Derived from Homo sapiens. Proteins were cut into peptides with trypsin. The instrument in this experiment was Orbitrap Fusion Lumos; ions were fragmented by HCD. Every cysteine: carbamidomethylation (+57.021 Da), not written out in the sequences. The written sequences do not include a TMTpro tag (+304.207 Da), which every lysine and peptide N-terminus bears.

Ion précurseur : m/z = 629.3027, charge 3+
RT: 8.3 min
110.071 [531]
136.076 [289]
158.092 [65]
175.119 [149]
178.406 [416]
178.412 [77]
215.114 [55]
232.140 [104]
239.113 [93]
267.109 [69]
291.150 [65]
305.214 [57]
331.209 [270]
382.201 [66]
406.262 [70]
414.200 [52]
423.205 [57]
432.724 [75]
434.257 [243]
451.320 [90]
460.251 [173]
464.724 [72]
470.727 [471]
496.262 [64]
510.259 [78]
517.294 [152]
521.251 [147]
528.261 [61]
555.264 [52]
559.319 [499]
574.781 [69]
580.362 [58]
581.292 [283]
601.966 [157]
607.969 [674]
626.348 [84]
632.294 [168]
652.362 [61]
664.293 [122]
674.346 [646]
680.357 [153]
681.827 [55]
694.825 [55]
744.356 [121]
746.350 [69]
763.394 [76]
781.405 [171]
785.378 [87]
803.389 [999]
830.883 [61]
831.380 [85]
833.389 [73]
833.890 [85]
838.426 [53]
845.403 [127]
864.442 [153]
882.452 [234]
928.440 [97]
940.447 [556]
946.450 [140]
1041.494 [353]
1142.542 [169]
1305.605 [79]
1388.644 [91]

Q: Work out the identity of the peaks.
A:
- 175.119: y1 +R
- 232.140: y2 +G
- 331.209: y3 +V
- 460.251: y4 +E
- 559.319: y5 +V
- 674.346: y6 +D
- 803.389: y7 +E
- 940.447: y8 +H
- 470.727: y8++
- 1041.494: y9 +T
- 521.251: y9++
- 1142.542: y10 +T
- 1305.605: y11 +Y
- 434.257: b1 +E
- 581.292: b2 +M(+15.99)
- 744.356: b3 +Y
- 845.403: b4 +T
- 946.450: b5 +T
- 664.293: b8++ +HED
- 158.092: y1-NH3
- 215.114: y2-NH3
- 785.378: y7-H2O
- 1388.644: y12-CH4SO
- 517.294: b2-CH4SO
- 680.357: b3-CH4SO
- 781.405: b4-CH4SO
- 882.452: b5-CH4SO
- 928.440: b5-H2O
- 406.262: a1
- 607.969: precursor-CH4SO+++
- 239.113: int(TH)
- 267.109: int(HE)
- 110.071: Imm-H
- 136.076: Imm-Y
- 305.214: whole tag

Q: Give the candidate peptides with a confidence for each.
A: EM(+15.99)YTTHEDVEVGR
Estimated confidence: 99%

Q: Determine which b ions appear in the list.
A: b1, b2, b3, b4, b5 and b8.

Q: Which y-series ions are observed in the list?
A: y1, y2, y3, y4, y5, y6, y7, y8, y9, y10 and y11.